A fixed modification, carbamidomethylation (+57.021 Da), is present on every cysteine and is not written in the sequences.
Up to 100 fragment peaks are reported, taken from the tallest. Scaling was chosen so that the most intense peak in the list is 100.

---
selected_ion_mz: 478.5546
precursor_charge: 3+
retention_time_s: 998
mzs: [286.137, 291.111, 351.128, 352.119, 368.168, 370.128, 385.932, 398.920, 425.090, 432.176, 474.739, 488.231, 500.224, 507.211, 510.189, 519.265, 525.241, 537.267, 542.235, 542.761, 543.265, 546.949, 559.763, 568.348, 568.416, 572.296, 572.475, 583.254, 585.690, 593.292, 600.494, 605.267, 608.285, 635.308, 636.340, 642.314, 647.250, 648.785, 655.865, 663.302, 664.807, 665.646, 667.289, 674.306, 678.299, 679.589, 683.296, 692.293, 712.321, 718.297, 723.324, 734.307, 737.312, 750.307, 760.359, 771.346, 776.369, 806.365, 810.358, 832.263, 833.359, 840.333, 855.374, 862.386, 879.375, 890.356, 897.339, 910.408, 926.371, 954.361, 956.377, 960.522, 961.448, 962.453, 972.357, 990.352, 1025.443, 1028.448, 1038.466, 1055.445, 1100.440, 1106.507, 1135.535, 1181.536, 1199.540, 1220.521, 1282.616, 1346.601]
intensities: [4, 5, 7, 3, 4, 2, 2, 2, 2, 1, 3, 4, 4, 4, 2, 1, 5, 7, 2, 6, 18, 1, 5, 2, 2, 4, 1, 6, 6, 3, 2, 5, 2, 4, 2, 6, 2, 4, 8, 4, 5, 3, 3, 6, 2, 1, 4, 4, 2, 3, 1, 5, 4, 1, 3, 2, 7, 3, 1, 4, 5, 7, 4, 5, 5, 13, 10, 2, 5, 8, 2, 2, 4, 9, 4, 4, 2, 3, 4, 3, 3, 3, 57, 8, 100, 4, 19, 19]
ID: SFDGRGNYSM[Oxidation]GVK (fairly high, 90%)
Modified residues: oxidation on M10 | Chemical formula: C60H92N18O21S | Explained intensity: 43% | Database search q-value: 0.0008
Annotated peaks:
537.27 y5
542.76 y10++
664.81 y12-H2O++
683.30 y6-NH3
879.38 b8-H2O
1135.54 y11-CH4SO
1181.54 y11-H2O
1199.54 y11
1282.62 y12-CH4SO
1346.60 y12

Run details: Protein digestion was performed with trypsin. Source instrument: timsTOF Pro.